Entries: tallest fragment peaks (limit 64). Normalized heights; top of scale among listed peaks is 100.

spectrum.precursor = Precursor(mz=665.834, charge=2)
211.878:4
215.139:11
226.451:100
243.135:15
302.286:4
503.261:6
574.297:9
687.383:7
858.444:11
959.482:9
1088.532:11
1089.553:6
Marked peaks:
- 243.135: b2
- 215.139: a2
- 1088.532: y10
- 858.444: y8
- 959.482: y9
- 574.297: y5
- 687.383: y6
- 503.261: y4
Sequence: IEETGNLAEQAR
Assignment confidence: high
Calculated monoisotopic mass: 1329.6525 Da
Bonds covered: 6 of 11
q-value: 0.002
Cleavage: one end was not made by the enzyme

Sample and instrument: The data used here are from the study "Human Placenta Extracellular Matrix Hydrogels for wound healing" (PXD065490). Sample organism: Homo sapiens. Enzymatic digestion was performed using trypsin. Mass spectrometer: Orbitrap Exploris 480.